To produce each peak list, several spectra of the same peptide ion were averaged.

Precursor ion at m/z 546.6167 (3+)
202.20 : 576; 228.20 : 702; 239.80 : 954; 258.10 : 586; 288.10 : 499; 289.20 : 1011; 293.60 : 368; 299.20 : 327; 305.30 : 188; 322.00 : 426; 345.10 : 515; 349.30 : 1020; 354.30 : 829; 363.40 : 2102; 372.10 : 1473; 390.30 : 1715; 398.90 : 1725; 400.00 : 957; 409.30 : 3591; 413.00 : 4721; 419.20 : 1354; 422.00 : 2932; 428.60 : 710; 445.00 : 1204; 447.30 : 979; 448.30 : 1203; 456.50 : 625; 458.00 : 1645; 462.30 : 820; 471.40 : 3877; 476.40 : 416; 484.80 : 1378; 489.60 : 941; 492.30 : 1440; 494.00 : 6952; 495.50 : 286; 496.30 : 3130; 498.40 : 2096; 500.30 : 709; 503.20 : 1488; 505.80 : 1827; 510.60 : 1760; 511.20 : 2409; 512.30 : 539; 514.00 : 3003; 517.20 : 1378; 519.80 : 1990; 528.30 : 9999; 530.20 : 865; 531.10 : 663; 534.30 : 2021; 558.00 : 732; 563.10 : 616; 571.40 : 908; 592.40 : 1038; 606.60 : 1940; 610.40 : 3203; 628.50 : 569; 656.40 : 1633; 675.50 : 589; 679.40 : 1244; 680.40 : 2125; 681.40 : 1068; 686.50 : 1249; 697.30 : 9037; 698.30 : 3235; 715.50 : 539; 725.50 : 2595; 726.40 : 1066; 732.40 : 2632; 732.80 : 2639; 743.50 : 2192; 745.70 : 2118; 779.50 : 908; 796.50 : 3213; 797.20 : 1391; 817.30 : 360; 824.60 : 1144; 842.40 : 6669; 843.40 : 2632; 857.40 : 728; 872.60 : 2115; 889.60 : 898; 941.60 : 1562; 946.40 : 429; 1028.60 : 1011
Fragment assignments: y6^2 at 349.30; b7-H2O^2 at 363.40; y7^2 at 398.90; y3 at 409.30; b8-H2O^2 at 413.00; b8^2 at 422.00; y8^2 at 448.30; b9-H2O^2 or y13^3 at 462.30; b9^2 at 471.40; y4 at 496.30; b10-H2O^2 at 505.80; y5-H2O at 592.40; y5 at 610.40; b6 at 656.40; y6-H2O at 679.40; y6-NH3 at 680.40; y6-NH3 isotope at 681.40; y6 at 697.30; y6 isotope at 698.30; b14^2 or y14-H2O^2 at 732.40; b7 at 743.50; y7 at 796.50; b8 at 842.40; b8 isotope at 843.40; b9 at 941.60; b10 at 1028.60
Best candidate: RPESSVSVVSNSPHR, very strong
PTMs: none
Elemental formula: C67H112N24O24
Calculated monoisotopic mass: 1636.8281 Da
Share of listed intensity explained: 46%
Species: Schizosaccharomyces pombe

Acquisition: Organism: Schizosaccharomyces pombe. For these spectra the fragmentation method was CID. Expect fragment mass errors of up to 0.5 m/z.